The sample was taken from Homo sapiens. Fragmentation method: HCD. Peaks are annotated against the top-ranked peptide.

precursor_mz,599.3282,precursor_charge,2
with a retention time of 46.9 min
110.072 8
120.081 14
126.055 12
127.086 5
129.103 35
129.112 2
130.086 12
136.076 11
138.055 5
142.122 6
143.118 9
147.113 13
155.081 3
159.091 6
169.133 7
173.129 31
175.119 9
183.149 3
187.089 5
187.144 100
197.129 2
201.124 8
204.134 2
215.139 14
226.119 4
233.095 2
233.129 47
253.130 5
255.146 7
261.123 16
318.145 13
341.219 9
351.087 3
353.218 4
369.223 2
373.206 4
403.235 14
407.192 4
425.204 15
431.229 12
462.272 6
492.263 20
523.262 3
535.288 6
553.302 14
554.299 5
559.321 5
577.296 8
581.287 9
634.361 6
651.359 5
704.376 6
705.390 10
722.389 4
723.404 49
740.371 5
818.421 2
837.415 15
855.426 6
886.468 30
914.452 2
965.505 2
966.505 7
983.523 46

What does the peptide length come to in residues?
The peptide is 10 residues long.

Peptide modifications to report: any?
None to report.

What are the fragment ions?
129.103 y1-H2O; 130.086 y1-NH3; 136.076 immonium Y; 147.113 y1; 187.144 a2; 197.129 b2-H2O; 215.139 b2; 233.129 internal-PY-CO; 261.123 internal-PY; 318.145 internal-PYG; 407.192 y3-H2O; 425.204 y3; 431.229 internal-IPYG; 462.272 internal-YGIK; 492.263 y8++; 535.288 y4-H2O; 553.302 y4; 559.321 internal-PYGIK; 705.390 y6-H2O; 722.389 internal-PYGIKY; 723.404 y6; 886.468 y7; 965.505 y8-H2O; 983.523 y8

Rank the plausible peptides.
TIPYGIKYDK [0.99]

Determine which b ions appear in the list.
b2.

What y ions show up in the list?
y1, y3, y4, y6, y7 and y8.

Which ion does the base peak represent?
That peak, m/z 187.144, is a2: the first 2 residues (TI), charge 1+, minus CO.

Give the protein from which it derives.
Nuclear RNA export factor 2 (NXF2, Q9GZY0), residues 128 to 137; the same sequence is also encoded elsewhere (other genes: 1).